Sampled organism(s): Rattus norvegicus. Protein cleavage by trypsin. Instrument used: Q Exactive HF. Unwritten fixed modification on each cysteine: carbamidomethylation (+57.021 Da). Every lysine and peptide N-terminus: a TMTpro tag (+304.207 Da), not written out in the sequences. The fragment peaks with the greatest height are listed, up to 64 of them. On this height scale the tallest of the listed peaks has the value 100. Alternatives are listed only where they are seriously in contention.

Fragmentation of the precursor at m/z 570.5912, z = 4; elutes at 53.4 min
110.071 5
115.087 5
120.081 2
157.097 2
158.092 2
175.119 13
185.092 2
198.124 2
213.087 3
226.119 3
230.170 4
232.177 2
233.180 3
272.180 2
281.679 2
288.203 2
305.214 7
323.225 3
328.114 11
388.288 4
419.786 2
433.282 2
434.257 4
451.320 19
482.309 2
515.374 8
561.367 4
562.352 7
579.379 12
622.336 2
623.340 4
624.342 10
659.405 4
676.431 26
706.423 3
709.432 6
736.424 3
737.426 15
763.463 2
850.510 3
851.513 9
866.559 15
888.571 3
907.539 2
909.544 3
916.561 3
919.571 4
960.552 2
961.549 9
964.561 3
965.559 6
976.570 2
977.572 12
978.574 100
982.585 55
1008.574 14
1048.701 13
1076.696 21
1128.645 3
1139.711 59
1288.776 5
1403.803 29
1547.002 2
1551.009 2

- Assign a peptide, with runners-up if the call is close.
  EKPLPDDISPQK
Probability correct: 99%
Alternative assignments: -

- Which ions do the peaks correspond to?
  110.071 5 ?
115.087 5 ?
120.081 2 ?
157.097 2 ?
158.092 2 ?
175.119 13 ?
185.092 2 ?
198.124 2 ?
213.087 3 ?
226.119 3 ?
230.170 4 ?
232.177 2 ?
233.180 3 ?
272.180 2 ?
281.679 2 y2-17(2+)
288.203 2 ?
305.214 7 intact tag
323.225 3 ?
328.114 11 internal PDD
388.288 4 ?
419.786 2 ?
433.282 2 ?
434.257 4 b1
451.320 19 y1
482.309 2 b3(2+)
515.374 8 ?
561.367 4 y2-18
562.352 7 y2-17
579.379 12 y2
622.336 2 ?
623.340 4 ?
624.342 10 ?
659.405 4 y3-17
676.431 26 y3
706.423 3 ?
709.432 6 ?
736.424 3 ?
737.426 15 ?
763.463 2 y4
850.510 3 ?
851.513 9 ?
866.559 15 b2
888.571 3 ?
907.539 2 ?
909.544 3 ?
916.561 3 ?
919.571 4 ?
960.552 2 ?
961.549 9 ?
964.561 3 ?
965.559 6 ?
976.570 2 ?
977.572 12 ?
978.574 100 ?
982.585 55 ?
1008.574 14 ?
1048.701 13 a4
1076.696 21 b4
1128.645 3 ?
1139.711 59 ?
1288.776 5 b6
1403.803 29 b7
1547.002 2 ?
1551.009 2 ?